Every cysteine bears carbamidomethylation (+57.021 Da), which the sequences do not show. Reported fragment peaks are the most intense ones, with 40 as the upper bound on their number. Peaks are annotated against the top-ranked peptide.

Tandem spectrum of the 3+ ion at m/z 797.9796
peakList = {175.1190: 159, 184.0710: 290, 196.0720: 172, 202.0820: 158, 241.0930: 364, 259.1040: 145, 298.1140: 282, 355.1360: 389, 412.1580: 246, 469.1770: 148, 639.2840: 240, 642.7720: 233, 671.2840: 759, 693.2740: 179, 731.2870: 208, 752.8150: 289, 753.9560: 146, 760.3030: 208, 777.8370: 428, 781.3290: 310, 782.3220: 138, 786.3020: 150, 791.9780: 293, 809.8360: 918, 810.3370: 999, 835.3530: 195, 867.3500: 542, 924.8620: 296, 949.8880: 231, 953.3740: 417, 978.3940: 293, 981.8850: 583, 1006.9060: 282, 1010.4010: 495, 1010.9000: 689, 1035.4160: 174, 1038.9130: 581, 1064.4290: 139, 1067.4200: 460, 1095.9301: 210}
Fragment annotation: 175.12 -> y1 +R, 642.77 -> y13 2+, 671.28 -> y14 2+ +G, 752.82 -> y15 2+ +Y, 781.33 -> y16 2+ +G, 809.84 -> y17 2+ +G, 867.35 -> y18 2+ +D, 924.86 -> y19 2+ +D, 953.37 -> y20 2+ +G, 981.89 -> y21 2+ +G, 1010.40 -> y22 2+ +G, 1038.91 -> y23 2+ +G, 1067.42 -> y24 2+ +G, 1095.93 -> y25 2+ +G, 202.08 -> b3 +GGS, 259.10 -> b4 +G, 639.28 -> y14-CH4SO 2+, 777.84 -> y17-CH4SO 2+, 835.35 -> y18-CH4SO 2+, 949.89 -> y21-CH4SO 2+, 978.39 -> y22-CH4SO 2+, 1006.91 -> y23-CH4SO 2+, 1035.42 -> y24-CH4SO 2+, 184.07 -> b3-H2O, 241.09 -> b4-H2O, 298.11 -> b5-H2O, 355.14 -> b6-H2O, 412.16 -> b7-H2O, 469.18 -> b8-H2O, 791.98 -> precursor-H2O 3+, 810.34 -> y17 2+ isotope, 1010.90 -> y22 2+ isotope
Candidate peptides:
#1 GGSGGGGGGDDGGYGGGGGYGGGRDM[+15.9949]ER, probability 0.99
Modified residues: oxidation on M26
Calculated monoisotopic mass: 2390.9166 Da
Mass error: +0.1 ppm
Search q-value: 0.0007
Species: Burkholderia thailandensis
Neutral mass: 2390.917 Da

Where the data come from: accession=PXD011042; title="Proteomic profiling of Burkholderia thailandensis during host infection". The study's record names Homo sapiens and Burkholderia thailandensis. Click reaction with biotin-alkyne and streptavidin enrichment; short SDS-PAGE lane cut into 10 bands, in-gel trypsin digestion; nanoLC C18 coupled to Q Exactive, data-dependent top-15, label-free spectral counting. Recorded for this sample: extract: total lysate (input); fraction: gel band 9. Peptides were produced with trypsin as the protease. The instrument was Q Exactive.